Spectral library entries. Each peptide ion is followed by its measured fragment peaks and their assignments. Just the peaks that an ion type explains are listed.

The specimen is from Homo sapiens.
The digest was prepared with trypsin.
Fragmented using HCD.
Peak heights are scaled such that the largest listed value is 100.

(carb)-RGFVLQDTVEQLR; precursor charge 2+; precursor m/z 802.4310
- 120.08 | 3 [immonium F];
- 158.09 | 5 [y1-NH3];
- 175.12 | 22 [y1];
- 200.11 | 7 [b1];
- 240.11 | 5 [b2-NH3];
- 271.18 | 4 [y2-NH3];
- 288.20 | 4 [y2];
- 387.18 | 8 [b3-NH3];
- 416.26 | 10 [y3];
- 486.25 | 5 [b4-NH3];
- 616.36 | 3 [b5];
- 745.42 | 26 [y6];
- 793.43 | 3 [prec-H2O++];
- 793.92 | 100 [prec-NH3++];
- 842.42 | 7 [b7-NH3];
- 859.44 | 13 [b7];
- 971.48 | 3 [y8-NH3];
- 988.50 | 13 [y8];
- 1101.59 | 16 [y9];
- 1171.58 | 4 [b10-NH3];
- 1200.66 | 9 [y10];
- 1299.64 | 3 [b11-NH3];
- 1404.75 | 8 [y12]
Match probability: 0.99

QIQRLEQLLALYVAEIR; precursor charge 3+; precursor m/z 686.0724
- 101.07 | 9 [a1];
- 136.08 | 11 [immonium Y];
- 175.12 | 13 [y1];
- 214.16 | 9 [a2];
- 288.20 | 20 [y2];
- 417.25 | 13 [y3];
- 439.75 | 17 [b7-H2O++];
- 440.24 | 8 [b7-NH3++];
- 448.75 | 46 [b7++];
- 488.28 | 38 [y4];
- 496.29 | 22 [b8-H2O++];
- 496.78 | 17 [b8-NH3++];
- 505.29 | 67 [b8++];
- 552.83 | 12 [b9-H2O++];
- 561.84 | 33 [b9++];
- 587.35 | 64 [y5];
- 588.85 | 11 [b10-NH3++];
- 597.35 | 44 [b10++];
- 644.89 | 4 [y11++];
- 653.89 | 9 [b11++];
- 680.06 | 12 [prec-H2O+++];
- 680.40 | 18 [prec-NH3+++];
- 750.42 | 100 [y6];
- 768.44 | 17 [b6];
- 863.50 | 61 [y7];
- 879.46 | 11 [b7-NH3];
- 896.50 | 22 [b7];
- 908.03 | 6 [y15++];
- 908.53 | 10 [y15++ isotope];
- 934.54 | 94 [y8];
- 992.55 | 10 [b8-NH3];
- 1009.58 | 26 [b8];
- 1047.62 | 19 [y9];
- 1122.66 | 4 [b9];
- 1193.70 | 18 [b10];
- 1306.78 | 7 [b11]
Match probability: 0.99

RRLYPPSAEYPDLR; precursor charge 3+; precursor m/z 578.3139
- 136.08 | 8 [immonium Y];
- 158.09 | 2 [y1-NH3];
- 175.12 | 9 [y1];
- 213.09 | 3 [int. PD];
- 271.18 | 4 [y2-NH3];
- 288.21 | 100 [y2];
- 295.18 | 2 [b4++];
- 335.20 | 3 [b5-NH3++];
- 343.71 | 3 [b5++];
- 392.24 | 2 [b6++];
- 409.27 | 2 [b3-NH3];
- 435.76 | 2 [b7++];
- 500.29 | 6 [y4];
- 527.28 | 3 [b9-NH3++];
- 535.80 | 21 [b9++];
- 572.34 | 10 [b4-NH3];
- 572.79 | 2 [y10++];
- 589.36 | 3 [b4];
- 617.33 | 7 [b10++];
- 663.35 | 6 [y5];
- 714.36 | 3 [b12-H2O++];
- 714.86 | 4 [b12-NH3++];
- 723.37 | 97 [b12++];
- 792.40 | 3 [y6];
- 863.43 | 3 [y7];
- 924.52 | 2 [b8-NH3];
- 950.47 | 4 [y8];
- 1047.52 | 4 [y9];
- 1053.55 | 4 [b9-NH3]
Match probability: 0.99